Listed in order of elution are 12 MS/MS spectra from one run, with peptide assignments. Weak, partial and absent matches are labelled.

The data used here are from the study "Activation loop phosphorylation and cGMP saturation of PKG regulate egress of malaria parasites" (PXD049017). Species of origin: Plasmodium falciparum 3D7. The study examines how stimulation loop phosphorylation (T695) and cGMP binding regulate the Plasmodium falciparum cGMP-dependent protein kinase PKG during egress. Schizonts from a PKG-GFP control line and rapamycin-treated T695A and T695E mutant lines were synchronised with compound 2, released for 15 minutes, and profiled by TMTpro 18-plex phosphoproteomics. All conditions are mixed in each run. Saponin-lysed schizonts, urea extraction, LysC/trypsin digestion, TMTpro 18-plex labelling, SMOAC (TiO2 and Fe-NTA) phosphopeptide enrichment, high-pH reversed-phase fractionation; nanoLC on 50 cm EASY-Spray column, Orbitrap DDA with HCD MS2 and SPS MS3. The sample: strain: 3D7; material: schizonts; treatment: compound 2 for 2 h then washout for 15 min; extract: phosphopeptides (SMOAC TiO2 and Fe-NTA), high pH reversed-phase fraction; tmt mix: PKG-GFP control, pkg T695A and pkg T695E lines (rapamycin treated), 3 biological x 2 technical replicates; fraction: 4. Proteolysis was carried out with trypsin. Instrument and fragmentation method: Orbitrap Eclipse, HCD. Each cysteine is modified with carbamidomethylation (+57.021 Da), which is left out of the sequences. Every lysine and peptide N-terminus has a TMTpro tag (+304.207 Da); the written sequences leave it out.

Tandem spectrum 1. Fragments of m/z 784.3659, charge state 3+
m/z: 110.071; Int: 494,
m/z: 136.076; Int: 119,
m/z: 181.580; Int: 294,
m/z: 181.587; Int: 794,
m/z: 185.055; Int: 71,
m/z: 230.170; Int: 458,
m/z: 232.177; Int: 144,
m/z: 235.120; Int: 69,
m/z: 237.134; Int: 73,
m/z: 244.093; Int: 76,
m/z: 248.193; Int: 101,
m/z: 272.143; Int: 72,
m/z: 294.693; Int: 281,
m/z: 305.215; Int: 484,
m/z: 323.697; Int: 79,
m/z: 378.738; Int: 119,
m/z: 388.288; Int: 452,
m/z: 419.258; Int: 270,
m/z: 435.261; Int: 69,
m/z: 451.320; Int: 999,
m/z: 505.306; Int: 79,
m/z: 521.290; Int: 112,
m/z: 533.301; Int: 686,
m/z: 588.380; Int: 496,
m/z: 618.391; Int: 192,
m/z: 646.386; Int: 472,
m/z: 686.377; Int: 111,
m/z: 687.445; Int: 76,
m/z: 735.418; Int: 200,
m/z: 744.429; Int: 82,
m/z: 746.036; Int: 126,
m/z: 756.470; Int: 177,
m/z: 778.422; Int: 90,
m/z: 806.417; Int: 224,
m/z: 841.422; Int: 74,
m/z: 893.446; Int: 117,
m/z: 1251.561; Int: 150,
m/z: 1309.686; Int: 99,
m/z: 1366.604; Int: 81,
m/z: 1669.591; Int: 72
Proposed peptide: NNICSNEDNMS(ph)VHK with an M+1 precursor
P(correct): 98%
Runners-up: nothing close
Modified residues: phosphorylation on S11
Explained intensity: 60%
Cleavages seen: 9 of 13
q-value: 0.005
Neutral mass: 2350.076 Da (M+1 peak)
Fragment annotation: 110.07 (H immonium); 237.13 (int VH); 244.09 (int NE); 294.69 (y2++); 305.22 (whole tag); 378.74 (y4-H3PO4++); 419.26 (b1); 451.32 (y1); 505.31 (a2); 533.30 (b2); 588.38 (y2); 618.39 (a3); 646.39 (b3); 687.45 (y3); 756.47 (y4-H3PO4); 778.42 (a4); 806.42 (b4); 893.45 (b5); 1251.56 (b8)

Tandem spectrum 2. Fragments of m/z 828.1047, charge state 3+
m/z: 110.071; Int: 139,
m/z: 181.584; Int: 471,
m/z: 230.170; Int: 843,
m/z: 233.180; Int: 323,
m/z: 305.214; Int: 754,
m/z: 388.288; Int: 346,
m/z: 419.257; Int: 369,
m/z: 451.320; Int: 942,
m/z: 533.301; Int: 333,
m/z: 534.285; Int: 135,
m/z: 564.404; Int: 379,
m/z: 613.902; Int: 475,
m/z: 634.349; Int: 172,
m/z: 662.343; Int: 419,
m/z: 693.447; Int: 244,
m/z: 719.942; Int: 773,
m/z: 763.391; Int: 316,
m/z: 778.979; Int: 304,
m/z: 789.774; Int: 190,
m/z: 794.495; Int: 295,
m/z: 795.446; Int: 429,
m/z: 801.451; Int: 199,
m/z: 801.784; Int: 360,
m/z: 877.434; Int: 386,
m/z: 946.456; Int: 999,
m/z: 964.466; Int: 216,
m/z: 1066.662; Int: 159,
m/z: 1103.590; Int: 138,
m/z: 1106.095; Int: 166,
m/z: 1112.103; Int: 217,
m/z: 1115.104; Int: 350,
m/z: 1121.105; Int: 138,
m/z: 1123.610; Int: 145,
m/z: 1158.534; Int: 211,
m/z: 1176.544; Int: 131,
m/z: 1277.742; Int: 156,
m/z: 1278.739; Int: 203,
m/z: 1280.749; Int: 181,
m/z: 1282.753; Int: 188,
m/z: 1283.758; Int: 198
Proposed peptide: NNETNS(ph)PN(deam)KTELK
P(correct): 90%
Runners-up: nothing close
Modified residues: phosphorylation on S6 and deamidation on N8
Explained intensity: 56%
Cleavages seen: 11 of 12
Neutral mass: 2481.292 Da
Fragment annotation: 305.21 (whole tag); 419.26 (b1); 451.32 (y1); 533.30 (b2); 564.40 (y2); 613.90 (y5++); 634.35 (a3); 662.34 (b3); 693.45 (y3); 719.94 (y7++); 763.39 (b4); 794.50 (y4); 795.45 (p-H3PO4+++); 877.43 (b5); 946.46 (b6-H3PO4); 1158.53 (b8-H3PO4)

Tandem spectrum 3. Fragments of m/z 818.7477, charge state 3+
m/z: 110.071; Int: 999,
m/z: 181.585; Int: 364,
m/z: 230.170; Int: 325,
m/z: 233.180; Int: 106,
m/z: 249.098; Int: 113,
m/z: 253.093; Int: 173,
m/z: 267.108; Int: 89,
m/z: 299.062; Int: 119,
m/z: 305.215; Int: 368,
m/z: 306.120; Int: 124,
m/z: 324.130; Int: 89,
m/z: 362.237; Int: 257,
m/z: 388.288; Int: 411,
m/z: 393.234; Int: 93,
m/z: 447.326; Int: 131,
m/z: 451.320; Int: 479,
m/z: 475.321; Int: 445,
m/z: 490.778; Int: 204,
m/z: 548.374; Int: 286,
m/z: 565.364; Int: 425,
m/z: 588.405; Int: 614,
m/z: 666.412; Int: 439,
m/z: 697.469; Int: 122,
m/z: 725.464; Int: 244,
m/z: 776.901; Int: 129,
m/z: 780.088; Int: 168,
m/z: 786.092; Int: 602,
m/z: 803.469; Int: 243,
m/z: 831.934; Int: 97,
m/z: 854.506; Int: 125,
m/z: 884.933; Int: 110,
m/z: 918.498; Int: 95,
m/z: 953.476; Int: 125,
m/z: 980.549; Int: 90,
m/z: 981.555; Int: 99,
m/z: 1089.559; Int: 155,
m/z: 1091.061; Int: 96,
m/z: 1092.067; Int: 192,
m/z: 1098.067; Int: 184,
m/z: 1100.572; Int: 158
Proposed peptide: GLLHEGS(ph)LSQEDHTNK with an M+1 precursor
P(correct): 95%
Runners-up: nothing close
Modified residues: phosphorylation on S7
Explained intensity: 64%
Cleavages seen: 10 of 15
Neutral mass: 2453.221 Da (M+1 peak)
Fragment annotation: 110.07 (H immonium); 249.10 (int HE-H2O); 253.09 (int DH); 267.11 (int HE); 305.22 (whole tag); 306.12 (int HEG-H2O); 324.13 (int HEG); 362.24 (b1); 393.23 (y4-H2O++); 447.33 (a2); 451.32 (y1); 475.32 (b2); 490.78 (b7-H3PO4++); 565.36 (y2); 588.41 (b3); 666.41 (y3); 697.47 (a4); 725.46 (b4); 776.90 (b12-H3PO4++); 803.47 (y4); 854.51 (b5); 918.50 (y5); 980.55 (b7-H3PO4); 981.56 (b7-H3PO4 M+1)

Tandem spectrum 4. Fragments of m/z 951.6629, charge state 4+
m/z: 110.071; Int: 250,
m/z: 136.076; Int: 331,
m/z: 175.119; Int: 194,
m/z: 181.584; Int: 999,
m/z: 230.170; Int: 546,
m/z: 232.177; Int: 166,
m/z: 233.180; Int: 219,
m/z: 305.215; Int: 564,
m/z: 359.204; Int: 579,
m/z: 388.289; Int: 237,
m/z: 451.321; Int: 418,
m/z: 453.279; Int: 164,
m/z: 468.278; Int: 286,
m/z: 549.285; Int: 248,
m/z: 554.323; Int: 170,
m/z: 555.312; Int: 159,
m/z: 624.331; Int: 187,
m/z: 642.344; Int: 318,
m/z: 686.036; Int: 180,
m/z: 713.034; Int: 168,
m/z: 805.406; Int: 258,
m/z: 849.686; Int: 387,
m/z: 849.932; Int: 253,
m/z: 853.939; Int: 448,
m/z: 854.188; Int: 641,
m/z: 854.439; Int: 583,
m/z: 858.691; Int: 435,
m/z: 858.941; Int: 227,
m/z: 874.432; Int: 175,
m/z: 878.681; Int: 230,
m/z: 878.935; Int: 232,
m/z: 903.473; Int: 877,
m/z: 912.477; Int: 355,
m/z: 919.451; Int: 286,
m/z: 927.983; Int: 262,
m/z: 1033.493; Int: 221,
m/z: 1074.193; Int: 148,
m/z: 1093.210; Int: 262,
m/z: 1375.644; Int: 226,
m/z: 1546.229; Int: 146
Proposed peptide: YSSYNNLNDGHS(ph)DKS(ph)S(ph)S(ph)NNKPSR
P(correct): 75%
Runners-up: nothing close
Neutral mass: 3802.622 Da
Fragment annotation: 110.07 (H immonium); 136.08 (Y immonium); 175.12 (y1); 305.22 (whole tag); 359.20 (y3); 453.28 (y5++); 468.28 (b1); 555.31 (b2); 624.33 (b3-H2O); 642.34 (b3); 805.41 (b4); 919.45 (b5); 1033.49 (b6); 1375.64 (b9)

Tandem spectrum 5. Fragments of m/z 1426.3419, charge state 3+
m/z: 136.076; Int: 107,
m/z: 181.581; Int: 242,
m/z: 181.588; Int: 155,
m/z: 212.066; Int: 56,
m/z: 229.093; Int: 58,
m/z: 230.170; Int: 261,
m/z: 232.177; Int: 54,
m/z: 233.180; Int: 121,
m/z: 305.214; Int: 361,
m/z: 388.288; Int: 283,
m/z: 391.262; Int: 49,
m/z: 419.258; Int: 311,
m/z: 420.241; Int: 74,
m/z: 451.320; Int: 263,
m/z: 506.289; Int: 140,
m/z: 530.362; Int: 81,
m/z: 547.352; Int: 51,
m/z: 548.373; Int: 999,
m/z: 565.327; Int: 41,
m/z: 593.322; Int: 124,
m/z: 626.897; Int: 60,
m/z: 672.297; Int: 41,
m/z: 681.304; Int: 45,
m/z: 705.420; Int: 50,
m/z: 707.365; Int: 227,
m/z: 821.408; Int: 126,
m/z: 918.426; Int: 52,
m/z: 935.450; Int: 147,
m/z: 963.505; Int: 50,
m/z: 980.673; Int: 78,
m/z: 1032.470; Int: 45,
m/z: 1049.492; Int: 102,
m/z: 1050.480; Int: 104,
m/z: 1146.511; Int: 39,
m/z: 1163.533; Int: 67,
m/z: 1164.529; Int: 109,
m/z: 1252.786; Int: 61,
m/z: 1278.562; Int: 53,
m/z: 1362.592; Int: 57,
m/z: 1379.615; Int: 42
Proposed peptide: NSSNNNNNN(deam)TIVDISDGDY(ph)TNDEEGTNKPK
P(correct): 45%
Runners-up: NSSNNNNN(deam)NTIVDISDGDY(ph)TNDEEGTNKPK - 25%; NSSNNNN(deam)NNTIVDISDGDY(ph)TNDEEGTNKPK - 10%
Neutral mass: 4276.004 Da
Fragment annotation (top candidate): 136.08 (Y immonium); 229.09 (int NN); 305.21 (whole tag); 391.26 (a1); 419.26 (b1); 451.32 (y1); 506.29 (b2); 530.36 (y2-H2O); 547.35 (int NK); 548.37 (y2); 565.33 (a3); 593.32 (b3); 626.90 (y6++); 705.42 (int GTNK); 707.37 (b4); 821.41 (b5); 918.43 (b6-NH3); 935.45 (b6); 980.67 (y3); 1032.47 (b7-NH3); 1049.49 (b7); 1146.51 (b8-NH3); 1163.53 (b8); 1252.79 (y6); 1278.56 (b9); 1362.59 (b10-NH3); 1379.62 (b10)

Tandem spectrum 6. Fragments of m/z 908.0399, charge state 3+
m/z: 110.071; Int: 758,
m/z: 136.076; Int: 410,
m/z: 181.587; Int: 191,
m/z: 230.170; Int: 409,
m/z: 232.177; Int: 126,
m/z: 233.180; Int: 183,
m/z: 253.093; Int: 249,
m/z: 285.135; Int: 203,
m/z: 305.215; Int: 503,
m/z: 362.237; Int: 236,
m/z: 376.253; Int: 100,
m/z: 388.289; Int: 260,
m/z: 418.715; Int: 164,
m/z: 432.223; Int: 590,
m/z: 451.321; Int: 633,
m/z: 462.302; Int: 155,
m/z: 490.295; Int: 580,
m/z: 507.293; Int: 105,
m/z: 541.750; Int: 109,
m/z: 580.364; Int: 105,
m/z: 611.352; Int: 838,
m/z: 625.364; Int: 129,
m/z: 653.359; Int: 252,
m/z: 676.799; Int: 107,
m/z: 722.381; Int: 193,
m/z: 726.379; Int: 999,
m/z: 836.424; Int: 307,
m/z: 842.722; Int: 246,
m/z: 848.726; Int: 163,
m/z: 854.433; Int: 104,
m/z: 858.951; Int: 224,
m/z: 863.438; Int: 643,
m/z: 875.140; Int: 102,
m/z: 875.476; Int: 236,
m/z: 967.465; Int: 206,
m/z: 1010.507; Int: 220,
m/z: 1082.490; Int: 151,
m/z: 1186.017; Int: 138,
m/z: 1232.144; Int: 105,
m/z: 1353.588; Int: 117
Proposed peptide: GQYS(ph)NMDSS(ph)NYFHDCK with an M+1 precursor
P(correct): 40%
Runners-up: GQYS(ph)NMDS(ph)SNYFHDCK with an M+1 precursor - 35%; GQYS(ph)NMDSSNY(ph)FHDCK with an M+1 precursor - 25%
Neutral mass: 2721.098 Da (M+1 peak)
Fragment annotation (top candidate): 110.07 (H immonium); 136.08 (Y immonium); 253.09 (int HD); 285.14 (int FH); 305.22 (whole tag); 362.24 (b1); 432.22 (y4++); 451.32 (y1); 462.30 (a2); 490.30 (b2); 611.35 (y2); 625.36 (a3); 653.36 (b3); 722.38 (b4-H3PO4); 726.38 (y3); 836.42 (b5-H3PO4); 863.44 (y4); 967.47 (b6-H3PO4); 1010.51 (y5); 1082.49 (b7-H3PO4)

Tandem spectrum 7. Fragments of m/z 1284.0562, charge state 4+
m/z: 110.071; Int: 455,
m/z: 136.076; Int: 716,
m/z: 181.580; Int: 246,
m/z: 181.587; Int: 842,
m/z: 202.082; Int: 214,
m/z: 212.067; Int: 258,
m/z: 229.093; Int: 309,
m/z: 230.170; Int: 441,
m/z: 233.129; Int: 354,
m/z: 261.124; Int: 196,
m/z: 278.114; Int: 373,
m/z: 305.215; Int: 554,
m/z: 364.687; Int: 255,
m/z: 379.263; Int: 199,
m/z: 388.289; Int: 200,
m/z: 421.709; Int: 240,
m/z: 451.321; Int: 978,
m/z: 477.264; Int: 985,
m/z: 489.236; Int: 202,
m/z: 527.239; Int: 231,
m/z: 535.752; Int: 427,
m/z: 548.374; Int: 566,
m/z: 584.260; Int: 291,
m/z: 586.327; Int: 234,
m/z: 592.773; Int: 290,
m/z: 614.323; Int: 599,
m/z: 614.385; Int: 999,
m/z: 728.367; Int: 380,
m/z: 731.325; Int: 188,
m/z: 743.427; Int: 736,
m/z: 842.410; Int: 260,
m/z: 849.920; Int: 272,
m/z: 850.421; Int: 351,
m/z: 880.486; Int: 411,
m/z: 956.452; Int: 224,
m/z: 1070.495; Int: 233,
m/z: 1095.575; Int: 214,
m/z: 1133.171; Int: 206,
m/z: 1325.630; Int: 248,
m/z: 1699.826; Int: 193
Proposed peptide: GDHNNNNNYNNSYDNNNYS(ph)DDIYNSNPYLDDTNHEYK with an M+1 precursor
P(correct): 20%
Runners-up: GDHNNNNNYNNS(ph)YDNNNYSDDIYNSNPYLDDTNHEYK with an M+1 precursor - 20%; GDHNNNNNYNNSYDNNNYSDDIYNS(ph)NPYLDDTNHEYK with an M+1 precursor - 15%; GDHNNNNNYNNSY(ph)DNNNYSDDIYNSNPYLDDTNHEYK with an M+1 precursor - 5%
Neutral mass: 5132.196 Da (M+1 peak)
Fragment annotation (top candidate): 110.07 (H immonium); 136.08 (Y immonium); 202.08 (int NS); 229.09 (int NN); 233.13 (int PY-CO); 261.12 (int PY); 278.11 (int NY); 305.22 (whole tag); 364.69 (b4++); 421.71 (b5++); 451.32 (y1); 477.26 (b2); 489.24 (int PYLD); 527.24 (b7-NH3++); 535.75 (b7++); 584.26 (b8-NH3++); 586.33 (a3); 592.77 (b8++); 614.32 (b3); 614.39 (y2); 728.37 (b4); 731.33 (b10++); 743.43 (y3); 842.41 (b5); 849.92 (y11++); 850.42 (y11++ M+1); 880.49 (y4); 956.45 (b6); 1070.50 (b7); 1095.58 (y6); 1325.63 (y8)

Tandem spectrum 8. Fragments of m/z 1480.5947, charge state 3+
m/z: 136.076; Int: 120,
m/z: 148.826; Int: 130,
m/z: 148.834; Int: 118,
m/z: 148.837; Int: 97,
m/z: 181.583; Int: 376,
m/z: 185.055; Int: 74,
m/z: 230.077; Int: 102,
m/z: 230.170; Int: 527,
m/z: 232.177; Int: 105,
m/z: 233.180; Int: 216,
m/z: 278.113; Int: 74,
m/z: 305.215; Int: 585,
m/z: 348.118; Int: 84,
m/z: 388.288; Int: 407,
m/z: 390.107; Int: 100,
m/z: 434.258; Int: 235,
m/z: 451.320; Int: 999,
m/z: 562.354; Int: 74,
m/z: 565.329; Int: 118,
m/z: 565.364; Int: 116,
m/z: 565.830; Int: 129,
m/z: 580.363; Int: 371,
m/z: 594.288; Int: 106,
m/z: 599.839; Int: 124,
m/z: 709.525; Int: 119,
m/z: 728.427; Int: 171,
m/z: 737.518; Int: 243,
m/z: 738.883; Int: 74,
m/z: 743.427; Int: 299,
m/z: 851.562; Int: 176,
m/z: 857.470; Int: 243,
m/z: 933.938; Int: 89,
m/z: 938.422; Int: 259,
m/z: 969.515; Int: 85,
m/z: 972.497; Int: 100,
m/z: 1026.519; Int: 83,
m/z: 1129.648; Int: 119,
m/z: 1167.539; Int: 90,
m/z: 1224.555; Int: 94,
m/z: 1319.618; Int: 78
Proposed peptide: KNYDS(ph)YDNCDNYDNCDNYDS(ph)YDNYEK with an M+1 precursor
P(correct): 65%
Runners-up: KNYDS(ph)YDNCDNYDNCDNY(ph)DSYDNYEK with an M+1 precursor - 10%; KNYDS(ph)YDNCDNY(ph)DNCDNYDSYDNYEK with an M+1 precursor - 10%; KNYDS(ph)YDNCDNYDNCDNYDSY(ph)DNYEK with an M+1 precursor - 5%
Neutral mass: 4438.762 Da (M+1 peak)
Fragment annotation (top candidate): 136.08 (Y immonium); 230.08 (int DN); 278.11 (int NY); 305.22 (whole tag); 390.11 (int DNC); 451.32 (y1); 562.35 (y2-H2O); 565.33 (b4++); 565.83 (b4++ M+1); 580.36 (y2); 599.84 (b5-H3PO4++); 709.53 (a1); 737.52 (b1); 738.88 (b7-H3PO4++); 743.43 (y3); 851.56 (b2); 857.47 (y4); 972.50 (y5); 1129.65 (b4); 1319.62 (y8-H3PO4)

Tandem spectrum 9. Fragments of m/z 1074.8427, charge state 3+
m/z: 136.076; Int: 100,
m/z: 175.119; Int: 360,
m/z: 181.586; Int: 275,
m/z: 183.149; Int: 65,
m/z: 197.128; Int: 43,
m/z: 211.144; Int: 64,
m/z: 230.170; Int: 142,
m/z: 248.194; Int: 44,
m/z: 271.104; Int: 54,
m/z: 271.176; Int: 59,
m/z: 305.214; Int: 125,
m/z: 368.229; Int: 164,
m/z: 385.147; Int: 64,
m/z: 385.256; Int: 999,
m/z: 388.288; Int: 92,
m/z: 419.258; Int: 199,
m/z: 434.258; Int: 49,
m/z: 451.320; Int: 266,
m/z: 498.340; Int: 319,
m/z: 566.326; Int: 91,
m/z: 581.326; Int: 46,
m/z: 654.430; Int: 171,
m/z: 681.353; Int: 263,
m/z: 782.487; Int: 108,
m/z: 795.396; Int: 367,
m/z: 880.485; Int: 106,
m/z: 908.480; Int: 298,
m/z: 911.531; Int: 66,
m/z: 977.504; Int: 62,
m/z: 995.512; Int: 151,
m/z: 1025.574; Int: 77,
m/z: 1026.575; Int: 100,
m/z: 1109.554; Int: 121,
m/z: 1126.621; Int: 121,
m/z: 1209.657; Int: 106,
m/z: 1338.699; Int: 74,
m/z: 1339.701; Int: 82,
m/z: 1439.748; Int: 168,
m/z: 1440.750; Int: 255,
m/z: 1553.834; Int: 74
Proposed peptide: NFDNLSNS(ph)NSQITEM(ox)TNEQGVIPLR with an M+1 precursor
P(correct): 35%
Runners-up: NFDNLSNSNS(ph)QITEM(ox)TNEQGVIPLR with an M+1 precursor - 35%; NFDNLSNSNSQIT(ph)EM(ox)TNEQGVIPLR with an M+1 precursor - 25%
Neutral mass: 3221.506 Da (M+1 peak)
Fragment annotation (top candidate): 175.12 (y1); 183.15 (int IP-CO); 211.14 (int IP); 271.18 (y2-NH3); 305.21 (whole tag); 368.23 (y3-NH3); 385.26 (y3); 419.26 (b1); 498.34 (y4); 566.33 (b2); 654.43 (y6); 681.35 (b3); 782.49 (y7); 795.40 (b4); 880.49 (a5); 908.48 (b5); 911.53 (y8); 977.50 (b6-H2O); 995.51 (b6); 1025.57 (y9); 1026.58 (y9 M+1); 1109.55 (b7); 1126.62 (y10); 1209.66 (y11-CH4SO); 1338.70 (y12-CH4SO); 1339.70 (y12-CH4SO M+1); 1439.75 (y13-CH4SO); 1440.75 (y13-CH4SO M+1)

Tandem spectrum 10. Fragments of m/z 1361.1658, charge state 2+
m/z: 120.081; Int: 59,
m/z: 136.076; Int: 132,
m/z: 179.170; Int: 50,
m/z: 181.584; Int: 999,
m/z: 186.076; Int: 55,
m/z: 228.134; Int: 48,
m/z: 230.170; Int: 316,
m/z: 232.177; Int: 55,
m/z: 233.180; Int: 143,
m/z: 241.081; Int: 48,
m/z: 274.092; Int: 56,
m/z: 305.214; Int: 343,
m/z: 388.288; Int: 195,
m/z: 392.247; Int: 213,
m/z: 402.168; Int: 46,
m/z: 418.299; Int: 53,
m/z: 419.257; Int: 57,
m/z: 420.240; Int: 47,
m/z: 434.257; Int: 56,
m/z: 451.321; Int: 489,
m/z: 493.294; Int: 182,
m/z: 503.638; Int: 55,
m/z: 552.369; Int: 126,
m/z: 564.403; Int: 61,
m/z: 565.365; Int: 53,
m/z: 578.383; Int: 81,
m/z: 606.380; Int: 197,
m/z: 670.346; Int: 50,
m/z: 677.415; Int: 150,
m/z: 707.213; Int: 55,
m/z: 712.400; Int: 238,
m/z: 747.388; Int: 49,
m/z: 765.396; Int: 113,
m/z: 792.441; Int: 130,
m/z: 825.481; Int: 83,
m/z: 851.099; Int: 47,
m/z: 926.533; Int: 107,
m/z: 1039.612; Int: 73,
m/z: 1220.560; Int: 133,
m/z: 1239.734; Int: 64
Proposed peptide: STLADS(ph)DEDYSIITLCTK with an M+1 precursor
P(correct): 98%
Runners-up: nothing close
Modified residues: phosphorylation on S6
Explained intensity: 50%
Cleavages seen: 12 of 17
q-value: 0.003
Neutral mass: 2720.317 Da (M+1 peak)
Fragment annotation: 136.08 (Y immonium); 305.21 (whole tag); 392.25 (b1); 451.32 (y1); 493.29 (b2); 552.37 (y2); 578.38 (a3); 606.38 (b3); 677.42 (b4); 712.40 (y3); 792.44 (b5); 825.48 (y4); 926.53 (y5); 1039.61 (y6); 1220.56 (b9-H3PO4); 1239.73 (y8)

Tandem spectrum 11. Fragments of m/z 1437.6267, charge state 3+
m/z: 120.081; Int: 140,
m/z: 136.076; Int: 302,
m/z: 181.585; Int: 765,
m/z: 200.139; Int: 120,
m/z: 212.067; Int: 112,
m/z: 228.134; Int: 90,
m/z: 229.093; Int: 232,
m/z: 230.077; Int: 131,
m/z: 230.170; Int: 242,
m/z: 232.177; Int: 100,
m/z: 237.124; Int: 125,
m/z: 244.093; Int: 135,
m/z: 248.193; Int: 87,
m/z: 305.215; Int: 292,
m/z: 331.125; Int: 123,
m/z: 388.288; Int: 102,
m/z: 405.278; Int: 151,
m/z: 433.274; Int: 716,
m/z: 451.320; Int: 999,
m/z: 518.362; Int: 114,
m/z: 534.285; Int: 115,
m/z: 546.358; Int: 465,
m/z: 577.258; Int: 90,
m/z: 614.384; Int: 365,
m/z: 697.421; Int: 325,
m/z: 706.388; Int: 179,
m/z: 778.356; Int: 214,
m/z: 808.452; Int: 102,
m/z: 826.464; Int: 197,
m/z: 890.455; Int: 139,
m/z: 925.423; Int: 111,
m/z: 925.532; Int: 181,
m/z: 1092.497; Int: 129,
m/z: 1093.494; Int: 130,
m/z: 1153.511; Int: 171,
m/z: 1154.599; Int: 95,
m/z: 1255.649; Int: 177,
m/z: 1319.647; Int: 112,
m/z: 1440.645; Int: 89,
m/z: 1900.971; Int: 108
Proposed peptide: QICSDS(ph)DTYTYNNMNNNDVENITNDVEM(ox)YK with an M+2 precursor
P(correct): 30%
Runners-up: QICS(ph)DSDTYTYNNMNNNDVENITNDVEM(ox)YK with an M+2 precursor - 25%; QICSDSDT(ph)YTYNNMNNNDVENITNDVEM(ox)YK with an M+2 precursor - 10%; QICSDSDTY(ph)TYNNMNNNDVENITNDVEM(ox)YK with an M+2 precursor - 10%
Neutral mass: 4309.858 Da (M+2 peak)
Fragment annotation (top candidate): 136.08 (Y immonium); 200.14 (int NI-CO); 228.13 (int NI); 229.09 (int NN); 230.08 (int ND); 244.09 (int EN); 305.22 (whole tag); 331.13 (int TND); 405.28 (a1); 433.27 (b1); 451.32 (y1); 518.36 (a2); 546.36 (b2); 614.38 (y2); 697.42 (y3-CH4SO); 706.39 (b3); 826.46 (y4-CH4SO); 890.46 (y4); 925.53 (y5-CH4SO); 1092.50 (b7-H3PO4); 1093.49 (b7-H3PO4 M+1); 1154.60 (y7-CH4SO); 1255.65 (y8-CH4SO); 1319.65 (y8)

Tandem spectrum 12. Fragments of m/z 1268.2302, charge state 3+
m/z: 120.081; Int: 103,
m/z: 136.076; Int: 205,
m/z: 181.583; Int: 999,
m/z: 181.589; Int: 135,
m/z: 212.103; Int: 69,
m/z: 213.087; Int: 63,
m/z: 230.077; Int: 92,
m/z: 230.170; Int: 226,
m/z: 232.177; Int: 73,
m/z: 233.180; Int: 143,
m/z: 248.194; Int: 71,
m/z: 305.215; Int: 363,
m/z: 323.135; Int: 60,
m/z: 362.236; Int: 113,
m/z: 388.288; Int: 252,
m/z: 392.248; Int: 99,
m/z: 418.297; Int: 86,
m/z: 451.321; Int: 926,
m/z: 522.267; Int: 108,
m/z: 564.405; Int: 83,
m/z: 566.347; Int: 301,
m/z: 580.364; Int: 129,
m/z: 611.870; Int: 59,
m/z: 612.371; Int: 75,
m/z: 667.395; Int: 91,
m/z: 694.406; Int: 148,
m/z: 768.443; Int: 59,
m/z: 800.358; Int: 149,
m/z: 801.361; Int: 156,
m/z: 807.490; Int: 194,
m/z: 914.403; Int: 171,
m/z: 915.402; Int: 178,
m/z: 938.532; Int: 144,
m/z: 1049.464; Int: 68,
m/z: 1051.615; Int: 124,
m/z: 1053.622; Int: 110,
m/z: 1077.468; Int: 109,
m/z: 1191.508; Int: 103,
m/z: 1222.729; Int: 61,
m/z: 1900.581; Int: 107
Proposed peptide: GCYDNYNS(ph)NNNYNDDEQTAILMLQDK with an M+2 precursor
P(correct): 50%
Runners-up: GCYDNYNSNNNYNDDEQT(ph)AILMLQDK with an M+2 precursor - 20%; GCYDNYNSNNNY(ph)NDDEQTAILMLQDK with an M+2 precursor - 10%
Neutral mass: 3801.669 Da (M+2 peak)
Fragment annotation (top candidate): 136.08 (Y immonium); 230.08 (int DN); 305.22 (whole tag); 362.24 (b1); 451.32 (y1); 522.27 (b2); 566.35 (y2); 694.41 (y3); 800.36 (b4); 801.36 (b4 M+1); 807.49 (y4); 914.40 (b5); 915.40 (b5 M+1); 938.53 (y5); 1049.46 (a6); 1051.62 (y6); 1077.47 (b6); 1191.51 (b7)